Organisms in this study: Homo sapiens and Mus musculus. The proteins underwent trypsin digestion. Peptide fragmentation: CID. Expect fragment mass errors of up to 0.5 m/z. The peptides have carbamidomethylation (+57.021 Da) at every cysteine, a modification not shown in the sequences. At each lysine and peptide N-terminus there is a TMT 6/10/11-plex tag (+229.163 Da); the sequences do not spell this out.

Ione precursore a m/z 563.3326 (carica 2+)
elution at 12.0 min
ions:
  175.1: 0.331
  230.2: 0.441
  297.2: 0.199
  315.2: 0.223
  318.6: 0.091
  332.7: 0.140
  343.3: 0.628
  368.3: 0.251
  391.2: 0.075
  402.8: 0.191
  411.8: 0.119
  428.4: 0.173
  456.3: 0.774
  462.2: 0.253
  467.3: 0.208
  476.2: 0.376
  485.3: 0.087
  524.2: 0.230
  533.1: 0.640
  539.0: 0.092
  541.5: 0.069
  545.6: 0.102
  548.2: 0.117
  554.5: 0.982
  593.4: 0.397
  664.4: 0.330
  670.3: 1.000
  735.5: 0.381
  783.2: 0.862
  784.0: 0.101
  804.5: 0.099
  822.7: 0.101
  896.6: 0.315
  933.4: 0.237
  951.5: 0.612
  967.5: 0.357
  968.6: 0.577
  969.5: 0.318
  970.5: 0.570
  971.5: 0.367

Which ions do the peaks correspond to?
* 175.1 = y1
* 315.2 = a1
* 332.7 = b4²⁺
* 343.3 = b1
* 368.3 = b5²⁺
* 391.2 = y3
* 411.8 = b6²⁺
* 428.4 = a2
* 456.3 = b2
* 462.2 = y4
* 476.2 = b7²⁺
* 533.1 = y5
* 554.5 = precursor-H2O²⁺
* 593.4 = b3
* 664.4 = b4
* 670.3 = y6
* 735.5 = b5
* 783.2 = y7
* 804.5 = b6-H2O
* 933.4 = b7-H2O
* 951.5 = b7

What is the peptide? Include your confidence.
1) LIHAASER [0.99]

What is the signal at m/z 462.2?
m/z 462.2 represents y4, namely the last 4 residues (ASER), charge 1+.

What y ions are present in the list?
y1, y3, y4, y5, y6 and y7.

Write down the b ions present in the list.
b1, b2, b3, b4, b5, b6 and b7.

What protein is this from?
Ubiquitin-associated domain-containing protein 1 (UBAC1, Q9BSL1, Homo sapiens), residues 63 to 70 (not unique: other genes encoding it, 1).